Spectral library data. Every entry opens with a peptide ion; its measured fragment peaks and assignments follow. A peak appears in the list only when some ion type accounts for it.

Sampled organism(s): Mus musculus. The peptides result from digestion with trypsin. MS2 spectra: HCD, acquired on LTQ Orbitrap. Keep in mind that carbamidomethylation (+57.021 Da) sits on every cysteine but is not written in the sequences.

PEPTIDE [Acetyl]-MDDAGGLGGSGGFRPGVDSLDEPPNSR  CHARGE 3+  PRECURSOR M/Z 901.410
```text
146.063 <159> (a1+)
174.058 <366> (b1+)
175.119 <99> (y1+)
203.066 <83> (int DS)
231.062 <99> (int DD)
262.151 <44> (y2+)
289.085 <132> (b2+)
302.098 <71> (int DDA)
359.118 <42> (int DDAG)
369.178 <33> (int PGVD)
376.115 <34> (a3+)
404.112 <308> (b3+)
456.217 <53> (y4-NH3+)
457.137 <73> (b4-H2O+)
473.245 <101> (y4+)
475.150 <221> (b4+)
514.161 <64> (b5-H2O+)
532.171 <177> (b5+)
552.289 <40> (y5-H2O+)
553.272 <147> (y5-NH3+)
570.300 <1000> (y5+)
571.183 <54> (b6-H2O+)
589.193 <168> (b6+)
681.332 <76> (y6-H2O+)
699.343 <325> (y6+)
814.366 <62> (y7+)
972.458 <67> (y19++)
991.964 <36> (y20-H2O++)
1000.977 <262> (y20++)
1014.486 <184> (y9+)
1057.517 <33> (y21++)
1086.022 <65> (y22++)
1114.542 <55> (y23++)
1115.040 <115> (y23++ iso1)
1129.515 <44> (y10+)
1150.058 <35> (y24++)
1285.607 <38> (y12+)
1382.655 <166> (y13+)
```
Est. probability: 99%

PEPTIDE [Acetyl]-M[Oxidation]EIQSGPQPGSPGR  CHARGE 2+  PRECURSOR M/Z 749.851
```text
158.092 <40> (y1-NH3+)
162.058 <40> (a1+)
175.119 <225> (y1+)
190.053 <941> (b1+)
198.086 <34> (int QS-H2O)
214.155 <48> (int IQ-CO)
216.098 <34> (int QS)
226.119 <126> (int PQ)
242.112 <34> (int SGP)
242.149 <60> (int IQ)
255.098 <188> (b2-CH4SO+)
283.140 <46> (int GPQ)
312.166 <156> (y3-NH3+)
319.096 <612> (b2+)
329.192 <456> (y3+)
370.171 <70> (int QSGP)
371.195 <34> (int EIQ)
404.183 <148> (a3+)
416.224 <102> (y4+)
432.180 <145> (b3+)
473.247 <33> (y5+)
552.287 <47> (y6-H2O+)
553.269 <132> (y6-NH3+)
570.300 <1000> (y6+)
681.327 <33> (y7-NH3+)
795.411 <305> (y8+)
834.418 <36> (y9-H2O+)
852.433 <398> (y9+)
921.448 <34> (y10-H2O+)
922.432 <34> (y10-NH3+)
939.465 <667> (y10+)
1049.505 <106> (y11-H2O+)
1050.501 <222> (y11-NH3+)
1067.524 <377> (y11+)
1180.609 <58> (y12+)
1309.645 <70> (y13+)
```
Est. probability: 99%

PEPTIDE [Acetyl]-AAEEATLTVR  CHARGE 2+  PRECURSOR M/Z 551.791
```text
155.082 <42> (int AT-H2O)
158.093 <33> (y1-NH3+)
167.080 <19> (b2-H2O+)
173.092 <244> (int AT)
175.119 <258> (y1+)
183.075 <20> (int AE-H2O)
185.092 <496> (b2+)
187.143 <23> (int TL-CO)
201.087 <614> (int AE)
215.138 <32> (int TL)
231.097 <40> (int EE-CO)
241.082 <94> (int EE-H2O)
257.161 <61> (y2-NH3+)
259.093 <127> (int EE)
274.188 <112> (y2+)
284.125 <73> (int EAT-H2O)
286.139 <33> (a3+)
302.134 <39> (int EAT)
312.120 <74> (int AEE-H2O)
314.135 <277> (b3+)
316.186 <26> (int TLT)
321.700 <19> (y6-H2O++)
330.130 <174> (int AEE)
358.210 <75> (y3-NH3+)
375.235 <373> (y3+)
387.223 <23> (int ATLT)
425.166 <23> (b4-H2O+)
443.177 <127> (b4+)
470.308 <24> (y4-H2O+)
471.293 <24> (y4-NH3+)
488.319 <318> (y4+)
514.214 <34> (b5+)
571.359 <34> (y5-H2O+)
572.345 <20> (y5-NH3+)
589.367 <615> (y5+)
597.252 <21> (b6-H2O+)
642.394 <109> (y6-H2O+)
660.405 <1000> (y6+)
771.436 <203> (y7-H2O+)
789.447 <990> (y7+)
900.479 <137> (y8-H2O+)
918.490 <272> (y8+)
989.523 <69> (y9+)
```
Est. probability: 99%